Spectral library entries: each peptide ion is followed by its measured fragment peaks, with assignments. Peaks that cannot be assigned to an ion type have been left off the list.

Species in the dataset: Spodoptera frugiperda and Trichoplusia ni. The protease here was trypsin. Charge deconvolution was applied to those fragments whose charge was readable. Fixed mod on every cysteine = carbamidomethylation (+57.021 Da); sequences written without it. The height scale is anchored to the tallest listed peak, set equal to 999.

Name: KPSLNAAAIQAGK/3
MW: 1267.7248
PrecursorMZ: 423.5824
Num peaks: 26
129.102 462 y1-H2O
130.086 131 y1-NH3
147.113 239 y1
157.133 291 internal-AI-CO
185.128 121 internal-AI
186.123 116 y2-H2O
204.134 320 y2
226.155 215 b2
242.150 148 internal-IQ
275.171 686 y3
313.187 405 b3
385.220 271 y4-H2O
386.203 603 y4-NH3
403.230 371 y4
412.217 106 internal-PSLN
426.271 187 b4
483.256 116 internal-PSLNA
516.315 426 y5
523.288 237 b5-NH3
540.314 635 b5
587.351 740 y6
594.327 146 b6-NH3
611.351 999 b6
658.388 146 y7
682.388 214 b7
753.424 165 b8
Probability: 0.99

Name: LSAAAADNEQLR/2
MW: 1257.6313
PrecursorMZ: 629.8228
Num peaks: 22
115.087 279 internal-AA-CO
143.082 365 internal-AA
159.077 202 internal-SA
173.129 262 a2
175.119 645 y1
183.113 609 b2-H2O
201.123 319 b2
214.119 147 internal-AAA
230.114 301 internal-SAA
254.150 731 b3-H2O
272.159 237 b3
288.203 102 y2
301.151 175 internal-SAAA
343.197 107 b4
416.262 166 y3
659.347 669 y5
774.373 522 y6
845.410 999 y7
916.447 998 y8
987.484 591 y9
1058.523 387 y10
1145.558 223 y11
Probability: 0.99

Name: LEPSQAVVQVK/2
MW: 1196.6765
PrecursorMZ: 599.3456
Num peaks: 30
129.102 213 y1-H2O
130.086 150 y1-NH3
147.113 277 y1
157.097 476 internal-PS-CO
185.092 416 internal-PS
215.139 999 a2
216.098 119 internal-SQ
228.134 217 internal-VQ
243.134 369 b2
246.181 227 y2
287.135 118 internal-SQA
295.140 280 internal-PSQ-H2O
313.151 287 internal-PSQ
327.203 147 internal-VVQ
356.229 124 y3-H2O
357.211 209 y3-NH3
374.240 273 y3
384.187 379 internal-PSQA
398.239 120 internal-QAVV
473.308 482 y4
478.282 385 y9^2
483.256 335 internal-PSQAV
572.376 310 y5
582.325 203 internal-PSQAVV
643.414 559 y6
754.446 230 y7-NH3
771.472 310 y7
841.482 104 y8-NH3
858.504 785 y8
955.557 439 y9
Probability: 0.99